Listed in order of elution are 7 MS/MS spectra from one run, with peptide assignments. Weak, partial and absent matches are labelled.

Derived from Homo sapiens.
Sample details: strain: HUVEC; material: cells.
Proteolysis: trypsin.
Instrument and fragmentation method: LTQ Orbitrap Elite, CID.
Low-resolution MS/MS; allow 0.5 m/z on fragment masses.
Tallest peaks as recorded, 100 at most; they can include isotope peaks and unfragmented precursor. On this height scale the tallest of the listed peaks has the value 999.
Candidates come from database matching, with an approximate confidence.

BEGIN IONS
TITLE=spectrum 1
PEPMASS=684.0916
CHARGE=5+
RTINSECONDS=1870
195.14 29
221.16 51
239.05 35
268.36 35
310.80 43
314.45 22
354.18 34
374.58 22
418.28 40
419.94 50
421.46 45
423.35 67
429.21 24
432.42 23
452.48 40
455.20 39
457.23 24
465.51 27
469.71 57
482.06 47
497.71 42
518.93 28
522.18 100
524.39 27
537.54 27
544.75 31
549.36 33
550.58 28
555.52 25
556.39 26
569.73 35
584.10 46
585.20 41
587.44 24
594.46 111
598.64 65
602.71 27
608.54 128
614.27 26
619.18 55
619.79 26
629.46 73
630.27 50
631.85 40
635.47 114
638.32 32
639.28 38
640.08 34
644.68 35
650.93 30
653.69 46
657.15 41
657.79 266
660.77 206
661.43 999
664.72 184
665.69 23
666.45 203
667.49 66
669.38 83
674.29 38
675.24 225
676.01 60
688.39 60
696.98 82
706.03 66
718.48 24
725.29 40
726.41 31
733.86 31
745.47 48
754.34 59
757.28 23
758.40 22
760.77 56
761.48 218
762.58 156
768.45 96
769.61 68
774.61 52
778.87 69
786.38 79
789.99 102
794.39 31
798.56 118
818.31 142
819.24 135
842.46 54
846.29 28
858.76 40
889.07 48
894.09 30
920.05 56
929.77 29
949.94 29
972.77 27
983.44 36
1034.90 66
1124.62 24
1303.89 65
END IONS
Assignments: no ion series assigned
Peptide candidates: no peptide assigned

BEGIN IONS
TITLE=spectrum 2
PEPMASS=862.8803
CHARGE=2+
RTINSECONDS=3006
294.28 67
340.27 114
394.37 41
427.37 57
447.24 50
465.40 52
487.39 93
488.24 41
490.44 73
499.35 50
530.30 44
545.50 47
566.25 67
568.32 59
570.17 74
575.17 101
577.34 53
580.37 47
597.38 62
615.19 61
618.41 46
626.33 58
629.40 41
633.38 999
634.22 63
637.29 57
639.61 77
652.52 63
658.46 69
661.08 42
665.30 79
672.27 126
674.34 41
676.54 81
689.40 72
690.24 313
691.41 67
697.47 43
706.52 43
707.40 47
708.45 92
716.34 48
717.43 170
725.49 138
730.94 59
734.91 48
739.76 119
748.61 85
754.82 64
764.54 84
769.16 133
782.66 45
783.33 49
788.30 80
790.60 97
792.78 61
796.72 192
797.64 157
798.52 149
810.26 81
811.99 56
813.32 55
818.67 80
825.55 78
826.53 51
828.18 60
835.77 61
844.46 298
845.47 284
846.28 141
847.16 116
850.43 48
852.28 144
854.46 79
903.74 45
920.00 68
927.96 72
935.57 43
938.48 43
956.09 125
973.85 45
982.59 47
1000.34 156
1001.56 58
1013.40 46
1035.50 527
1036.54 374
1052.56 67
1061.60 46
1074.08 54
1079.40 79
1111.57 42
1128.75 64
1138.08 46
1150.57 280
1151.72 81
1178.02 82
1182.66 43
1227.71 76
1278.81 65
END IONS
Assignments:
mz,ion
597.38,y5
725.49,y6
938.48,y8
1035.50,y9
1150.57,y10
739.76,y13^2
447.24,b4
575.17,b5
690.24,b6
1000.34,b9
707.40,y6-H2O
672.27,b6-H2O
691.41,b6+i
1036.54,y9+i
1151.72,y10+i
Peptide candidates:
- MDAEQDPNVQVDHLN (0.99)
Modified residues: none; Chemical formula: C70H109N21O28S; Intensity explained: 25%; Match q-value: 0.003; Termini: one end was not made by the enzyme; Order not shown by the fragments: M1-D2, A3-E4, N8-V9, V11-N15

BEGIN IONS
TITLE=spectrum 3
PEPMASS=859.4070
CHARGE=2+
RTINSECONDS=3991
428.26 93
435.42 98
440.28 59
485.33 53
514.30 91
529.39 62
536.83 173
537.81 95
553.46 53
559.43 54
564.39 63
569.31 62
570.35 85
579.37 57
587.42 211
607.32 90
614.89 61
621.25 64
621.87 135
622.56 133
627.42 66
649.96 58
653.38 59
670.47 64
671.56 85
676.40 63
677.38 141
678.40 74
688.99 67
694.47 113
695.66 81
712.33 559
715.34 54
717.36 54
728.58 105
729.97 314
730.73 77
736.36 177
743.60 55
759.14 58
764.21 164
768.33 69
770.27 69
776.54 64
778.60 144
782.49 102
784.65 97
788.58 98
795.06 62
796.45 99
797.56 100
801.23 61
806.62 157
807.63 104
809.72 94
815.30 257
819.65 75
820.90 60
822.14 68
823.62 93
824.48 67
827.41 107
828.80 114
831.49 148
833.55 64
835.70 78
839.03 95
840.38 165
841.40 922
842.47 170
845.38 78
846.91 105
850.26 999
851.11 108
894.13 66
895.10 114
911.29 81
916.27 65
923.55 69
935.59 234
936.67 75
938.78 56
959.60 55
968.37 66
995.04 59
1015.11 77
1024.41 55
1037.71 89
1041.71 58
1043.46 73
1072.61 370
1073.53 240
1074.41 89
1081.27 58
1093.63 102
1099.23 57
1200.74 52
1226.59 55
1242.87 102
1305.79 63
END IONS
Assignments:
mz,ion
435.42,y3
564.39,y4
677.38,y5
806.62,y6
935.59,y7
1072.61,y8
536.83,y8^2
1242.87,y10
621.87,y10^2
729.97,y12^2
782.49,b7
911.29,b8
788.58,y6-H2O
514.30,b5-H2O
627.42,b6-H2O
850.26,p-H2O^2
678.40,y5+i
807.63,y6+i
936.67,y7+i
1073.53,y8+i
Peptide candidates:
- EETDGLHEELEFIR picked at isotope +1 (0.99)
Modified residues: none; Chemical formula: C74H113N19O28; Intensity explained: 31%; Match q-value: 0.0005; Order not shown by the fragments: T3-D4, G5-L6, F12-R14

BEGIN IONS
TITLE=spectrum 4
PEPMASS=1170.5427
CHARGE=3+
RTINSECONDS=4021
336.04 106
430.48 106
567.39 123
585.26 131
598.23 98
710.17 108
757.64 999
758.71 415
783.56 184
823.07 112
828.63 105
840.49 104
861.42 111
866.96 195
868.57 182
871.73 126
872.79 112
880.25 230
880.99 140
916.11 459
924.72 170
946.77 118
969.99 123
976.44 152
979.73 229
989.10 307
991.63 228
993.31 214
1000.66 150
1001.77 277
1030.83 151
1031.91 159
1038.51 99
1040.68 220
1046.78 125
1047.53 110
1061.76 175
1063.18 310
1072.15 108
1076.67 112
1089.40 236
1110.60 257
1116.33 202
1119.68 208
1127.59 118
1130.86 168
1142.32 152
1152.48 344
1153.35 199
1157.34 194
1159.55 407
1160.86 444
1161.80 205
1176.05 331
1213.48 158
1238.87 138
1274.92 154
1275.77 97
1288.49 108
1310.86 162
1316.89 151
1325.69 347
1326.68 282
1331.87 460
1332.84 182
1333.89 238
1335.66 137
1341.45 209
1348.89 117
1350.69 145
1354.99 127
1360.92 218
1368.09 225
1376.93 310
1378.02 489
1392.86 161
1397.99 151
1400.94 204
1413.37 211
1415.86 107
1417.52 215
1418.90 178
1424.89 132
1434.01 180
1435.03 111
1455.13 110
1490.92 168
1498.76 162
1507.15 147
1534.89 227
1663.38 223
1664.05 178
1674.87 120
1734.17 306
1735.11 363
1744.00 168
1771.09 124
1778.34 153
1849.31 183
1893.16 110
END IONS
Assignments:
mz,ion
757.64,y7
1001.77,y9
1159.55,y11
1274.92,y12
1331.87,y13
866.96,y17^2
1046.78,y20^2
1127.59,y32^3
1376.93,b26^2
1415.86,y14-NH3
924.72,y18^2 or b17^2
979.73,b18-H2O^2 or b28^3
758.71,y7+i
1275.77,y12+i
1332.84,y13+i
Peptide candidates:
- EQEESLGSPVHHSPFDAQTTGDGTEDPSLTALR picked at isotope +1 (0.40)
- EQEESLGSPVHHSPFDAQ[Deamidated]TTGDGTEDPSLTALR (0.40)
- other (0.20)
Either deamidation, or the instrument picked a heavier isotope.

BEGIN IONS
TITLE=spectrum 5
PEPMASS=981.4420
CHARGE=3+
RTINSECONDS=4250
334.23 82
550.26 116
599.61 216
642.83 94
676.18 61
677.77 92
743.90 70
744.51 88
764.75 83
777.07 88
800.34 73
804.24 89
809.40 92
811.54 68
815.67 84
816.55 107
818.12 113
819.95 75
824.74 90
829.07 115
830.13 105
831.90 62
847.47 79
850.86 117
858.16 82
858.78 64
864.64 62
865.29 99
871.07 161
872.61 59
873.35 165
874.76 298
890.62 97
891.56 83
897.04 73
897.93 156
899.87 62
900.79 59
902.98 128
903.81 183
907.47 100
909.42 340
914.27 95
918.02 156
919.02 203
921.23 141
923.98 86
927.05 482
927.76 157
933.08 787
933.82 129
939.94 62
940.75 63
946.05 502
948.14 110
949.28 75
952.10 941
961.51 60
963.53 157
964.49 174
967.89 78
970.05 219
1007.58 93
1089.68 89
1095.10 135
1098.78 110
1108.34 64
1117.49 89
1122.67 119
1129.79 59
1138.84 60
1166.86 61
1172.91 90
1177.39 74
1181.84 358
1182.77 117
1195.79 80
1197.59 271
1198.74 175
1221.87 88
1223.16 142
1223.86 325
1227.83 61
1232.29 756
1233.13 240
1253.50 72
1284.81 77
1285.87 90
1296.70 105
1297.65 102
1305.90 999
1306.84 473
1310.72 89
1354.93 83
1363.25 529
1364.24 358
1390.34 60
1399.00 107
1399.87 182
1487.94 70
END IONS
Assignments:
mz,ion
1108.34,y11
873.35,y17^2
1197.59,b11
599.61,b11^2
1284.81,b12
642.83,b12^2
743.90,b14^2
874.76,b16^2
918.02,b17^2
1181.84,b22^2
1232.29,b23^2
1305.90,b24^2
1363.25,b25^2
1399.00,b26^2
933.08,b26^3
952.10,b27^3
1177.39,y12-H2O
1223.16,b23-H2O^2
1296.70,b24-H2O^2
1198.74,b11+i
Peptide candidates:
- GILGYTEHQVVSSDFNSDTHSSTFDAGA (0.90)
Modified residues: none; Chemical formula: C126H184N34O48; Intensity explained: 39%; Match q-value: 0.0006; Termini: one end was not made by the enzyme; Order not shown by the fragments: G1-V11, S13-D14, F15-N16, D18-S22

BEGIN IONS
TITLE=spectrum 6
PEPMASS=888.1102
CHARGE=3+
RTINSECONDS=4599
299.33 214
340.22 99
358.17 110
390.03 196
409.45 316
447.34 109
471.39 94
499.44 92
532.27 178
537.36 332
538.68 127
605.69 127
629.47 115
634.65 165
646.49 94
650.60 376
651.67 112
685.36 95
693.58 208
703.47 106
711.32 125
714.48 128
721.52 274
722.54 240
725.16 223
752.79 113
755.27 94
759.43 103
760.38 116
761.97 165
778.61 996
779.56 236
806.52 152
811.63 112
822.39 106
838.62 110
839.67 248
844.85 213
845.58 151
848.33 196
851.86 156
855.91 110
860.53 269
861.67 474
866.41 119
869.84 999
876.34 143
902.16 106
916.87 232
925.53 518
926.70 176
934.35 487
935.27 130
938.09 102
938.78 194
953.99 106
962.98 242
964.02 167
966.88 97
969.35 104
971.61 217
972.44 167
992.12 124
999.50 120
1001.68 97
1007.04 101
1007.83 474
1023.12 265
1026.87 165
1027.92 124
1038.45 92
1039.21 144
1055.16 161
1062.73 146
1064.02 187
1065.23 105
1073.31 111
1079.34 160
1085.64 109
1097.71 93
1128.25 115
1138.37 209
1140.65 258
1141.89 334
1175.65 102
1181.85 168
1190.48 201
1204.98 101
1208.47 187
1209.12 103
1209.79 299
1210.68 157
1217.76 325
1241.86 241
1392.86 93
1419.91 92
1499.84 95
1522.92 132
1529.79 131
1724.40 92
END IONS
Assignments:
mz,ion
409.45,y3
537.36,y4
650.60,y5
721.52,y6
778.61,y7
390.03,y7^2
925.53,y8
1026.87,y9
1140.65,y10
1241.86,y11
938.09,y17^2
1190.48,y22^2
1522.92,b15
761.97,b15^2
869.84,b17^2
971.61,b19^2
1064.02,b21^2
1062.73,b10-NH3
934.35,b18-H2O^2
651.67,y5+i
779.56,y7+i
926.70,y8+i
1027.92,y9+i
Peptide candidates:
- IVATSQTSQYGGDLTNTFGAIQYAR (0.99)
Modified residues: none; Chemical formula: C116H180N32O40; Intensity explained: 37%; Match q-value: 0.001; Termini: one end was not made by the enzyme; Order not shown by the fragments: I1-A3, T4-S8, Q9-L14, Y23-R25

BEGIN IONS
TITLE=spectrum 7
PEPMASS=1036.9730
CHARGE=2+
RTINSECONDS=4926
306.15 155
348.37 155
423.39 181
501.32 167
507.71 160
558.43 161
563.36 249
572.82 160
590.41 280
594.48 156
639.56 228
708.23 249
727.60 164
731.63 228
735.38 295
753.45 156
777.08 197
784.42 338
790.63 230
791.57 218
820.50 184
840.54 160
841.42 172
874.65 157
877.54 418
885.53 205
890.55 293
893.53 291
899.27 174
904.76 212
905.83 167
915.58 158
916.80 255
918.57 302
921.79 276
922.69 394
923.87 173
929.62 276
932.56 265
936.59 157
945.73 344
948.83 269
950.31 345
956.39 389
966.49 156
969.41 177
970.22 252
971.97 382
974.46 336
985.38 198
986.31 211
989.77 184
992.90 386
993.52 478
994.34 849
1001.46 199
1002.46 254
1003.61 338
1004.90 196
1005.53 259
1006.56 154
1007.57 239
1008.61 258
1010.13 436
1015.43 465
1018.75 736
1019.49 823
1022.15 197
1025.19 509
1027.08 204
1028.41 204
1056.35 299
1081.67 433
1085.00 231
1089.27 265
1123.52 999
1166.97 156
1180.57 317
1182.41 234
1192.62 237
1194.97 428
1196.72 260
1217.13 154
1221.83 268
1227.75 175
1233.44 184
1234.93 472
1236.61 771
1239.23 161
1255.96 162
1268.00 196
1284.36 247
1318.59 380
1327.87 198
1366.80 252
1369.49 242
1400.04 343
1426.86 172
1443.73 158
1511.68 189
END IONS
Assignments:
mz,ion
306.15,y2
563.36,y4
877.54,y7
1008.61,y8
1123.52,y9
1236.61,y10
594.48,b5
708.23,b6
950.31,b8
1196.72,b10
820.50,b7-NH3
932.56,b8-H2O
Peptide candidates:
- MLTTFNEIDMSNIQEMR (0.80)
- other (0.20)